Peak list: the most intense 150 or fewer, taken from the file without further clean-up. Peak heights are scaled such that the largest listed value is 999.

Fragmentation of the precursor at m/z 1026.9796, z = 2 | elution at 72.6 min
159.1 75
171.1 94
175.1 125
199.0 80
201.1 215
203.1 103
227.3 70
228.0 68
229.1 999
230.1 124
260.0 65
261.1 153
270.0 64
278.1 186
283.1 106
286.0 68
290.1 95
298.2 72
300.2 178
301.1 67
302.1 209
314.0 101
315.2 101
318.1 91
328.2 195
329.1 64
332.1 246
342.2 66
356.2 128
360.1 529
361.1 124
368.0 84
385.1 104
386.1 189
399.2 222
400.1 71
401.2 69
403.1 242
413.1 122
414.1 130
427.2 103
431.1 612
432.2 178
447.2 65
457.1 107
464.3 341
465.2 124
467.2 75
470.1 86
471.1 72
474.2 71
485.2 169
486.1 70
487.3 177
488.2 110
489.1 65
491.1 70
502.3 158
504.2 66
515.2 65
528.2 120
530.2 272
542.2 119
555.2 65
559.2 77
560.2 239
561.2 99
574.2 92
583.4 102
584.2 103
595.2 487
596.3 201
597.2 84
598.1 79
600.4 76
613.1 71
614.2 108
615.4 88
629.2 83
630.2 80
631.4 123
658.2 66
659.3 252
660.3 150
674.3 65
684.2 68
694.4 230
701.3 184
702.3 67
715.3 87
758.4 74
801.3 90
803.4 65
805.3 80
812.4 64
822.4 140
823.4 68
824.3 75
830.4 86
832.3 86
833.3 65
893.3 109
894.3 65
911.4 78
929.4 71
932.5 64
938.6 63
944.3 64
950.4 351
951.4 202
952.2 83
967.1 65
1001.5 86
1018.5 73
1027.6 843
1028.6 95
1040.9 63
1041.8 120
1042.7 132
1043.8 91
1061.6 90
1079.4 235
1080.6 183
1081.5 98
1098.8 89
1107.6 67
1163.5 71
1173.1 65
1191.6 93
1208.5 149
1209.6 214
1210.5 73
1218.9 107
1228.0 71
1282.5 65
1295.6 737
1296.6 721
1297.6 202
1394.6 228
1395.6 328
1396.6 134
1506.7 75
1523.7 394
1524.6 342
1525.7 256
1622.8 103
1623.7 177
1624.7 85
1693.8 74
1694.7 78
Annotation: 229.1 = b2, 1295.6 = y11, 1296.6 = y11 isotope, 431.1 = b4, 360.1 = b3, 595.2 = y4, 1523.7 = y13, 950.4 = y8, 1524.6 = y13 isotope, 464.3 = y3, 530.2 = b5, 659.3 = b6, 332.1 = a3, 403.1 = a4, 1079.4 = y9, 694.4 = y5, 1394.6 = y12, 201.1 = a2, 951.4 = y8 isotope, 596.3 = y4 isotope, 278.1 = y2, 1080.6 = y9 isotope, 432.2 = b4 isotope, 502.3 = a5, 261.1 = y2-NH3, 1208.5 = y10, 822.4 = y6, 465.2 = y3 isotope, 361.1 = b3 isotope, 631.4 = a6, 413.1 = b4-H2O, 893.3 = y7, 1622.8 = y14, 805.3 = y6-NH3, 1694.7 = y15 isotope, 1506.7 = y13-NH3, 159.1 = immonium W, 758.4 = b7, 1693.8 = y15, 823.4 = y6 isotope, 342.2 = b3-H2O, 894.3 = y7 isotope, 447.2 = y3-NH3, 932.5 = y8-H2O
Possible identities: {"VEMAVEVSEEGAQVMWMK": "99%"}
Elemental formula: C88H141N21O29S3
Calculated mass: 2051.9366 Da
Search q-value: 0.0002
Species: Homo sapiens
Observed mass: 2051.945 Da

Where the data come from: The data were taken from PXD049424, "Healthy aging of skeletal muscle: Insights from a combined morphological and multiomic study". The sample was sourced from Homo sapiens. The sample: material: skeletal muscle biopsy; clinical group: healthy (no neuromuscular disorder); extract: whole tissue protein lysate, tryptic digest. Proteins were digested with trypsin. MS2 spectra: HCD, acquired on Orbitrap Fusion Lumos. The fragment scans are low resolution (about ±0.5 m/z).